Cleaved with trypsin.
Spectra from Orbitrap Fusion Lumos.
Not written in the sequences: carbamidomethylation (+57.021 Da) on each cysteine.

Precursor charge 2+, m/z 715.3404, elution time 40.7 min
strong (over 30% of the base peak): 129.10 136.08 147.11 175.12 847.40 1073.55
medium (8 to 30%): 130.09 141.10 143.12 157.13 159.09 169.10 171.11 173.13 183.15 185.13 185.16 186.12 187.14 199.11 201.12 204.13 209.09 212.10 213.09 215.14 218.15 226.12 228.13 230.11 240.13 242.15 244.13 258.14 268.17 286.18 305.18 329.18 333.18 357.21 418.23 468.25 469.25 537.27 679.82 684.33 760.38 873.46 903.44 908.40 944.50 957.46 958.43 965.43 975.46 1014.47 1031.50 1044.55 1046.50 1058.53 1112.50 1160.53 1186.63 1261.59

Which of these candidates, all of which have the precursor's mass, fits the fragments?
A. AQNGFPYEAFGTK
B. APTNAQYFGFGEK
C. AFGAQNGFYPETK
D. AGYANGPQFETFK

APTNAQYFGFGEK (B). Per candidate, the matched b and y ions number 3 for A, 11 for B, 2 for C and 2 for D.

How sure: 99%
Interpreted peaks: y1 147.11 | y3 333.18 | y5 537.27 | y6 684.33 | y7 847.40 | y8 975.46 | y9 1046.50 | y10 1160.53 | y11 1261.59 | y12++ 679.82 | b2 169.10 | y1-H2O 129.10 | y1-NH3 130.09 | y2-H2O 258.14 | y8-H2O 957.46 | y8-NH3 958.43 | a2 141.10 | a3 242.15 | immonium Y 136.08